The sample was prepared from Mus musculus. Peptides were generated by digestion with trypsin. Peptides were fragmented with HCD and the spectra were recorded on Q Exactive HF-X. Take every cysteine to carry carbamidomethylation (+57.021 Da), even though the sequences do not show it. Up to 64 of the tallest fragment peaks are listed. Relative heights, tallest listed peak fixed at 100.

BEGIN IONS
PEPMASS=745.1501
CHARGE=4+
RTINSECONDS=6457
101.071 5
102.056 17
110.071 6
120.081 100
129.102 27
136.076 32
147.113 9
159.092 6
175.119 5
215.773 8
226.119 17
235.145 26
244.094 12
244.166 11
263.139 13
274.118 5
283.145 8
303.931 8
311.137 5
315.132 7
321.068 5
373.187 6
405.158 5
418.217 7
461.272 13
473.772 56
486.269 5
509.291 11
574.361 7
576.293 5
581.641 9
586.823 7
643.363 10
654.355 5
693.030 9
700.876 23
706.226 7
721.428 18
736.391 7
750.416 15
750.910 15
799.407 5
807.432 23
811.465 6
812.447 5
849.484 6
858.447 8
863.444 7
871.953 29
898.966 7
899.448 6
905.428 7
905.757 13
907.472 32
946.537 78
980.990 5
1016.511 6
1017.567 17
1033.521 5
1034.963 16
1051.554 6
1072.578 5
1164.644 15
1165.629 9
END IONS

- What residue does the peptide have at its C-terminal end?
  K, lysine.

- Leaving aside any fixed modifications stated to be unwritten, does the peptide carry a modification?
  No, nothing to report.

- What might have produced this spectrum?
  1) KAGLSLKDMDLIDVNEAFAPQFLSVQK: secure

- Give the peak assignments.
  Q immonium	101.071
E immonium	102.056
b3-18^2	120.081
y1-18	129.102
y1	147.113
internal PQ	226.119
internal NE	244.094
internal NEA	315.132
internal PQF	373.187
y4	461.272
y8^2	473.772
internal PQFL	486.269
y9^2	509.291
y5	574.361
b16^3	581.641
b11^2	586.823
b12^2	643.363
b13^2	700.876
y6	721.428
b14^2	750.416
b15^2	807.432
y7	849.484
b16-17^2	863.444
b16^2	871.953
b17-17^2	898.966
b17^2	907.472
y8	946.537
y9	1017.567
y10	1164.644

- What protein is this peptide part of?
  3-ketoacyl-CoA thiolase, mitochondrial (Acaa2, Q8BWT1), residues 306 to 332.

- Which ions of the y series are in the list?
  y1, y4, y5, y6, y7, y8, y9 and y10.